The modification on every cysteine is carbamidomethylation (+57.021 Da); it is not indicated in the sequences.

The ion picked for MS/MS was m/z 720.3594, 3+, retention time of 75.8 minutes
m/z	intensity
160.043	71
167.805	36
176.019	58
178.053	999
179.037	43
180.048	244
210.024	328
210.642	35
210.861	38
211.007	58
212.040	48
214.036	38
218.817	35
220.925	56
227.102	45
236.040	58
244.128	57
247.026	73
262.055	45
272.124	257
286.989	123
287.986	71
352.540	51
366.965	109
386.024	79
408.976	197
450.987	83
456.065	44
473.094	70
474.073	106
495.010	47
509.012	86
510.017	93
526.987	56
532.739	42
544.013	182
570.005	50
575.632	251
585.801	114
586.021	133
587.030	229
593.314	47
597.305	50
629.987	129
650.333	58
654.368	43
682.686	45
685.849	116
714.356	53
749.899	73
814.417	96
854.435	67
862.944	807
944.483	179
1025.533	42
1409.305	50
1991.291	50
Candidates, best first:
1) DGVYPEKANPGREGVGLNMR (good, 90%)
Elemental formula: C91H147N29O30S
Intensity explained: 29%
Bonds covered: 7 of 19
Measured neutral mass: 2158.056 Da
Residues the ladder does not order: D1-V3, P10-R20
Peak assignments:
244.128  a3
272.124  b3
593.314  y11^2+
629.987  y17^3+
650.333  y12^2+
685.849  y13^2+
714.356  parent-H2O^3+
749.899  y14^2+
814.417  y15^2+
854.435  y16-NH3^2+
862.944  y16^2+
944.483  y17^2+

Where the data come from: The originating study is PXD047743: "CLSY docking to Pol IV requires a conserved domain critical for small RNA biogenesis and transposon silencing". The sample was obtained from Arabidopsis thaliana. The sample: material: flowers, immunoprecipitated. Enzyme: trypsin. For these measurements the instrument was Q Exactive.